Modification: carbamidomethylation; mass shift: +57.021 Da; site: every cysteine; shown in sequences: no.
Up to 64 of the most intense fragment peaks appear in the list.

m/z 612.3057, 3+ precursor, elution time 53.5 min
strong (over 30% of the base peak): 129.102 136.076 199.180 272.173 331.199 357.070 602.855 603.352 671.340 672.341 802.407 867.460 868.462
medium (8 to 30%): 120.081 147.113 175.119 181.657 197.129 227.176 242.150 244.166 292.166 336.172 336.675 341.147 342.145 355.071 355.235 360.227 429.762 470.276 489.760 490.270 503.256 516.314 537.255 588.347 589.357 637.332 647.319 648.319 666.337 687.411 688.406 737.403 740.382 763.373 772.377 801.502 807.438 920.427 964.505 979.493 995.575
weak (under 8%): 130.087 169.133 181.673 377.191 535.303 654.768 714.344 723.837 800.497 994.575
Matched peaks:
672.34  b6+
129.10  y1-H2O+
671.34  y8-NH3+
136.08  Y immonium
802.41  y9+
772.38  y16++
336.68  b6++
740.38  y16-CH4SO++
336.17  y8-NH3++
516.31  y6+
292.17  b2+
360.23  y4+
763.37  y16-H2O++
147.11  y1+
920.43  b8+
130.09  y1-NH3+
723.84  y15++
Rank 1: YKPPEGM(ox)TLNGDGVGGVK
Match probability: 90%
Alternatives: none found
Mods: oxidation on M7
Share of listed intensity explained: 31%
Backbone bonds with an ion: 8 of 17
Organism: Mycobacterium tuberculosis
Neutral mass: 1833.895 Da
Residues whose order the peaks leave open: Y1-K2, P4-G6, M7-T8, N10-D12, G13-V14, G15-V17
Further peaks fit a co-eluting peptide: QVGHIVLAAASR/2 at m/z 611.36, with y1+ 175.12, b5+ 535.30, y6+ 588.35, y8+ 800.50, y10+ 994.58

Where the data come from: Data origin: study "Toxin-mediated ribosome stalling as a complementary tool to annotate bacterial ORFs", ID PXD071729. Sample source (organism): Mycobacterium tuberculosis H37Rv. Proteins were proteolysed with trypsin. Note that the instrument was Orbitrap Eclipse.